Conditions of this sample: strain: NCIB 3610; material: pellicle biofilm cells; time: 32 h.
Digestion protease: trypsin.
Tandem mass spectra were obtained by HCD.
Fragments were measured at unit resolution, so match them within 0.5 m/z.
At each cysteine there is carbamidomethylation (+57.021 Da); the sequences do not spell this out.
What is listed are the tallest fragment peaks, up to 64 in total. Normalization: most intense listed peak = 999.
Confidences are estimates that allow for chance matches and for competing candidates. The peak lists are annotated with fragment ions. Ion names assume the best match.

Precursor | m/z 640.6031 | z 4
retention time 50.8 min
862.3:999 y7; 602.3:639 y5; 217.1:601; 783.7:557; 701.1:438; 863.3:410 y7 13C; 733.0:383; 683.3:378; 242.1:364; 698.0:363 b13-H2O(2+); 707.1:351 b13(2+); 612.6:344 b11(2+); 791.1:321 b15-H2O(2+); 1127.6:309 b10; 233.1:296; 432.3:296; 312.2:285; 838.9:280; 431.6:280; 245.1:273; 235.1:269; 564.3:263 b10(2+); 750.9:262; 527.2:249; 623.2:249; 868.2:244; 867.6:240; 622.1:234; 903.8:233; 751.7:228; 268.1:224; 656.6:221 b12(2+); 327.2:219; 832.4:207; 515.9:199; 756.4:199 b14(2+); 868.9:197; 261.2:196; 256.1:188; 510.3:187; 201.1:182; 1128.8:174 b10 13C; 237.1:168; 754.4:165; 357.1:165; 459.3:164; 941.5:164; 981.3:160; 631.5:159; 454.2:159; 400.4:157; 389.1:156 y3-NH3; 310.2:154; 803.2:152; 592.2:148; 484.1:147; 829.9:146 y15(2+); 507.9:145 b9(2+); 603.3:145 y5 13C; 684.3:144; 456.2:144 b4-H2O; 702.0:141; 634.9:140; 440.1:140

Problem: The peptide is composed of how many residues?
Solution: Peptide length = 23 residues.

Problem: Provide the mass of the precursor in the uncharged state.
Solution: Multiplying (m/z − 1.00728) by 4 gives a neutral mass of 2558.383 Da.

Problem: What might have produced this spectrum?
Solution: {"DKETGRLTLLPSTVSVPYPVCVK": "99%"}

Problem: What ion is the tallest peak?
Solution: m/z 862.3 is due to y7, that is, the last 7 residues (PYPVCVK), charge 1+.

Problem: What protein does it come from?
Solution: 6-phosphogluconolactonase (pgl, O34499), residues 322 to 344.